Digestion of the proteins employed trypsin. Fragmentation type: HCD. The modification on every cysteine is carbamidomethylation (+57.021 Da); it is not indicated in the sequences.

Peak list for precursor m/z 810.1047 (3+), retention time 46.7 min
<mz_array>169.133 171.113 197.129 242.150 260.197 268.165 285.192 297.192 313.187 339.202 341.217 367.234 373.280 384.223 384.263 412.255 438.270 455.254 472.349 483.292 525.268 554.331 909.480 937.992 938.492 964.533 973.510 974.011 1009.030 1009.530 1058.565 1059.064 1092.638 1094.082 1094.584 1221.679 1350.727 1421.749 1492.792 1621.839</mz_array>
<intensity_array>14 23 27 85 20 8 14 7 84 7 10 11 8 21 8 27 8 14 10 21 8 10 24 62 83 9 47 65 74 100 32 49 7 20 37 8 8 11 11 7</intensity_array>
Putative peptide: AAVAVAAGPVEAAEEKTEFDVILK [almost certain, 99%]
Mods: none; Monoisotopic mass: 2427.2897 Da; Mass error: +1.1 ppm; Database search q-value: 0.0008; Order not fixed by the main ion series: A1-V3, P9-V10, T17-D20, L23-K24
Annotation:
int. PV-CO 169.133
int. AV 171.113
int. PV 197.129
b3 242.150
y2 260.197
a4 285.192
b4 313.187
int. AVAV 341.217
y3 373.280
a5 384.263
b5 412.255
y4 472.349
b6 483.292
b7 554.331
y16 2+ 909.480
y17 2+ 937.992
y17 2+ M+1 938.492
y8 964.533
y18 2+ 973.510
y18 2+ M+1 974.011
y19 2+ 1009.030
y19 2+ M+1 1009.530
y20 2+ 1058.565
y20 2+ M+1 1059.064
y9 1092.638
y21 2+ 1094.082
y21 2+ M+1 1094.584
y10 1221.679
y11 1350.727
y12 1421.749
y13 1492.792
y14 1621.839